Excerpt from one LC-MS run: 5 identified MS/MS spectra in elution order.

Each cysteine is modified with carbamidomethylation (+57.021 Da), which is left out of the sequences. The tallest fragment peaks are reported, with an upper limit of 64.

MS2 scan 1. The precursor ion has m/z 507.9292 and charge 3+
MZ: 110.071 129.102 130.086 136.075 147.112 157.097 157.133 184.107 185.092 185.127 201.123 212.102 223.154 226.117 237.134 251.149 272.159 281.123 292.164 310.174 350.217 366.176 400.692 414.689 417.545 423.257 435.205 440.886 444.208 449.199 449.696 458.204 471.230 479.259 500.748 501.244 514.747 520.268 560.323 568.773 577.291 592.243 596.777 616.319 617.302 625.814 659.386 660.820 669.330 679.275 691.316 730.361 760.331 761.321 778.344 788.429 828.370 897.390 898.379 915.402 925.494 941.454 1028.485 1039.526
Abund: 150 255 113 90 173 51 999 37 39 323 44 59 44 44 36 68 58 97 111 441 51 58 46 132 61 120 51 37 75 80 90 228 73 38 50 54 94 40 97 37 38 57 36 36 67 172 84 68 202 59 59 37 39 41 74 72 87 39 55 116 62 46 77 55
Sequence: ALSPNNHEVHIYK
Assignment confidence: 99%
Protein: Actin-related protein 2/3 complex subunit 1A (ARPC1A, Q92747); Position in protein: 24-36
Ion assignments: {"immonium H": 110.071, "y_1-H2O": 129.102, "y_1-NH3": 130.086, "immonium Y": 136.075, "y_1": 147.112, "internal SP-CO": 157.097, "a_2": 157.133, "internal PN-CO": 184.107, "internal SP": 185.092, "b_2": 185.127, "internal LS": 201.123, "internal PN": 212.102, "internal HI-CO": 223.154, "internal VH": 237.134, "internal HI": 251.149, "b_3": 272.159, "y_2-H2O": 292.164, "y_2": 310.174, "internal VHI": 350.217, "internal HEV": 366.176, "y_10 3+": 417.545, "y_3": 423.257, "internal EVHI": 479.259, "y_8 2+": 520.268, "y_9-NH3 2+": 568.773, "y_9 2+": 577.291, "internal PNNHE": 592.243, "y_10-NH3 2+": 617.302, "y_10 2+": 625.814, "y_5": 659.386, "y_11-NH3 2+": 660.820, "y_11 2+": 669.330, "internal PNNHEV": 691.316, "y_6": 788.429, "y_8": 1039.526}

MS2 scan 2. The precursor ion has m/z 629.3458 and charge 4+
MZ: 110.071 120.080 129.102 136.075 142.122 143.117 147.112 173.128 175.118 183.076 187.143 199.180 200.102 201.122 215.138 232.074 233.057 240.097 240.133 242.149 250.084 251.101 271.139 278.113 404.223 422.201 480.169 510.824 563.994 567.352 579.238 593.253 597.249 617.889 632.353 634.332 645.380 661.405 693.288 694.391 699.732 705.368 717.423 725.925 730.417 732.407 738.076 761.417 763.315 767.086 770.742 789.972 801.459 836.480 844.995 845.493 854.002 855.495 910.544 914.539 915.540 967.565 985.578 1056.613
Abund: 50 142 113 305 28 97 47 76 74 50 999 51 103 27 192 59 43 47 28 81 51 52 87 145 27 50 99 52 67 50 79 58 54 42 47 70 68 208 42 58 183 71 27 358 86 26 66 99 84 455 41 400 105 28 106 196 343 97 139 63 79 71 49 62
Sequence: TLSDYNIQKESTLHLVLRLRGG isolated at M+1
Assignment confidence: 85%
Other contenders: TLSDYN(deam)IQKESTLHLVLRLRGG 5%
The extra dalton could be deamidation or an isotope peak.
Ion assignments for the leading candidate: {"immonium H": 110.071, "immonium Y": 136.075, "internal LS-CO": 173.128, "a_2": 187.143, "internal LS": 201.122, "b_2": 215.138, "internal IQ": 242.149, "internal YN": 278.113, "internal SDYN": 480.169, "y_9 2+": 510.824, "y_11 2+": 617.889, "y_17 3+": 645.380, "y_12 2+": 661.405, "y_18 3+": 699.732, "y_13 2+": 725.925, "y_19 3+": 738.076, "y_20 3+": 767.086, "y_14 2+": 789.972, "y_15-H2O 2+": 844.995, "y_15-NH3 2+": 845.493, "y_15 2+": 854.002, "y_16 2+": 910.544, "y_17 2+": 967.565}

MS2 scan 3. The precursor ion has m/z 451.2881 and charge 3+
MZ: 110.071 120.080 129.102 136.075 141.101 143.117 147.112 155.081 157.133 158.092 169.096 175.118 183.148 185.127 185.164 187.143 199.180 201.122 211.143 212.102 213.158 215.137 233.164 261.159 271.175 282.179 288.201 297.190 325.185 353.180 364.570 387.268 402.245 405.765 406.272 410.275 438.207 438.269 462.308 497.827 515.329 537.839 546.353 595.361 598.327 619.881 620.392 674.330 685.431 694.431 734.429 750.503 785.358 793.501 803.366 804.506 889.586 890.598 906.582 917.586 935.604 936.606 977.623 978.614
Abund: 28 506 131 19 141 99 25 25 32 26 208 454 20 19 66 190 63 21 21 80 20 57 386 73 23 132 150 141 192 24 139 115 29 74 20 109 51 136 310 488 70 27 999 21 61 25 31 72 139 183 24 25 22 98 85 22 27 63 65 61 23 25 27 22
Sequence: IFPALVGRPIIR
Assignment confidence: 99%
Protein: Actin-related protein 2 (ACTR2, P61160); Position in protein: 31-42
Ion assignments: {"immonium F": 120.080, "internal PA-CO": 141.101, "internal AL-CO": 157.133, "y_1-NH3": 158.092, "internal PA": 169.096, "y_1": 175.118, "internal PI-CO": 183.148, "internal AL": 185.127, "internal LV-CO": 185.164, "internal PI": 211.143, "internal LV": 213.158, "a_2": 233.164, "b_2": 261.159, "y_2-NH3": 271.175, "internal PAL": 282.179, "y_2": 288.201, "y_10 3+": 364.570, "y_7 2+": 405.765, "internal PALVG": 438.269, "y_8 2+": 462.308, "y_9 2+": 497.827, "y_10-NH3 2+": 537.839, "y_10 2+": 546.353, "y_11 2+": 619.881, "y_6-NH3": 694.431, "y_7-NH3": 793.501, "y_8-NH3": 906.582, "y_9-NH3": 977.623}

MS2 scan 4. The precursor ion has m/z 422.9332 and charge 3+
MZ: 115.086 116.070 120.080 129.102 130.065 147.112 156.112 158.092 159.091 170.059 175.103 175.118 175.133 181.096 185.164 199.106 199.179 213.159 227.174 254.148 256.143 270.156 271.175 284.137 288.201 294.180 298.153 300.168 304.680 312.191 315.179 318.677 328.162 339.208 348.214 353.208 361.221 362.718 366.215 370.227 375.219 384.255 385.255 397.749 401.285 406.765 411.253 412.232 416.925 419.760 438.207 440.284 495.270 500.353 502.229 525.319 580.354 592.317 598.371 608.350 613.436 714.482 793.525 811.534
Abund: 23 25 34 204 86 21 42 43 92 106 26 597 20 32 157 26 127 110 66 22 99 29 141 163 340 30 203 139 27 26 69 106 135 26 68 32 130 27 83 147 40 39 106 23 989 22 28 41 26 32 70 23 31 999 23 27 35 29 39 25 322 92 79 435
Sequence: (ac)-VWKPTLVILR
Assignment confidence: 99%
Protein: Actin-related protein 2/3 complex subunit 1A (ARPC1A, Q92747); Position in protein: 85-94
Ion assignments: {"y_1-NH3": 158.092, "immonium W": 159.091, "y_1": 175.118, "internal PT-H2O": 181.096, "internal LV-CO": 185.164, "internal PT": 199.106, "internal IL-CO": 199.179, "internal LV": 213.159, "internal IL": 227.174, "y_2-NH3": 271.175, "y_2": 288.201, "internal PTL-H2O": 294.180, "a_2": 300.168, "internal PTL": 312.191, "internal WK": 315.179, "b_5-H2O 2+": 318.677, "b_2": 328.162, "b_6-H2O 2+": 375.219, "y_3-NH3": 384.255, "y_3": 401.285, "internal WKP": 412.232, "precursor-H2O 3+": 416.925, "internal KPTL": 440.284, "y_4": 500.353, "y_5": 613.436, "y_6": 714.482, "y_7-H2O": 793.525, "y_7": 811.534}

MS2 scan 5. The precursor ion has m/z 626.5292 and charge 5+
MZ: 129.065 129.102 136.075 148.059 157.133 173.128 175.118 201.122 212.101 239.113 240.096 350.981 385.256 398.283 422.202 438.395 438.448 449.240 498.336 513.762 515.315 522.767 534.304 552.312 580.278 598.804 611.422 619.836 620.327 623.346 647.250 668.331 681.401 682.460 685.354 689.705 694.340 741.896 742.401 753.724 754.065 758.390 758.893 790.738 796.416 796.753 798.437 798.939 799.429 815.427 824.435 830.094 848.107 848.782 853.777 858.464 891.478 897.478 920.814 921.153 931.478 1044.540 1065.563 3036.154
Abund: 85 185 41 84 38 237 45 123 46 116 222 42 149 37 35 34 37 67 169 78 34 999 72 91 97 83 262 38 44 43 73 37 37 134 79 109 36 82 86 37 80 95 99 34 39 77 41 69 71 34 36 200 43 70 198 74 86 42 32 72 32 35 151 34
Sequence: QQISLATQMVRMILKIDDIRKPGESEE
Assignment confidence: 90%
Protein: T-complex protein 1 subunit epsilon (CCT5, P48643); Position in protein: 515-541
Ion assignments: {"y_1": 148.059, "internal IS-CO": 173.128, "internal IS": 201.122, "b_2-H2O": 239.113, "b_2-NH3": 240.096, "internal IRK": 398.283, "y_9-H2O 2+": 513.762, "y_9 2+": 522.767, "b_5-H2O": 552.312, "y_10 2+": 580.278, "b_11-H2O 2+": 619.836, "b_11-NH3 2+": 620.327, "b_6-H2O": 623.346, "y_6": 647.250, "b_12-H2O 2+": 685.354, "y_12 2+": 694.340, "b_13-H2O 2+": 741.896, "b_7": 742.401, "y_19 3+": 753.724, "y_13 2+": 758.390, "y_13 2+ 13C": 758.893, "y_20 3+": 796.416, "y_20 3+ 13C": 796.753, "b_14-H2O 2+": 798.437, "b_14-NH3 2+": 798.939, "y_21 3+": 830.094, "y_22 3+": 853.777, "y_23 3+": 891.478, "y_9": 1044.540}

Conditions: Sample: Homo sapiens. Fragmentation: HCD.